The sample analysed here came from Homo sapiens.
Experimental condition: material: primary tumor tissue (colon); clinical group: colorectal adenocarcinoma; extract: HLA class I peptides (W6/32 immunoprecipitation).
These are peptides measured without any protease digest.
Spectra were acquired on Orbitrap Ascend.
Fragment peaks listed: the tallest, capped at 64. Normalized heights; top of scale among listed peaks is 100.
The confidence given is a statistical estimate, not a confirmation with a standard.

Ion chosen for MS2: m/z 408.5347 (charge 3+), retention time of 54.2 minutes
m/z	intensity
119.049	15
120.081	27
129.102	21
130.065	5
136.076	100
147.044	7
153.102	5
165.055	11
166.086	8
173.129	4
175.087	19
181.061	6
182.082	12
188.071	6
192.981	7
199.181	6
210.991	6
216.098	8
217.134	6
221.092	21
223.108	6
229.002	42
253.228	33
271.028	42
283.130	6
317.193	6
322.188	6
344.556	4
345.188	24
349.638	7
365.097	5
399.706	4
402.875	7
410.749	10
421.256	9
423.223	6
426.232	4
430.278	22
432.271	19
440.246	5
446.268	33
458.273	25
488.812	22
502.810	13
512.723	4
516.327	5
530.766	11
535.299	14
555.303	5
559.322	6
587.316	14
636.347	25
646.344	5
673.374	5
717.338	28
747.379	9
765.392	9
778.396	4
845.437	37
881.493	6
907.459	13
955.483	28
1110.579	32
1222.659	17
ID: YSQKMRFTY - 99%
Mods: none; Formula: C56H82N14O15S; Mass error: +1.5 ppm; Share of listed intensity explained: 28%; Cleavages seen: 5 of 8; From protein: NADH-cytochrome b5 reductase 1 (CYB5R1, Q9UHQ9); Position in protein: 297-305; Species: Homo sapiens
Peaks accounted for: F immonium 120.081; Y immonium 136.076; y1 182.082; a2 223.108; y2 283.130; y6^2 423.223; y8^2 530.766; y5 717.338; y6 845.437; y7-H2O 955.483
Probably co-isolated: RTSIETNVRF, charge 3, m/z 408.22; its peaks: y1 166.086; y2 322.188; b3 345.188; y3 421.256; b4 458.273; y4 535.299; b5 587.316; y5 636.347; y6 765.392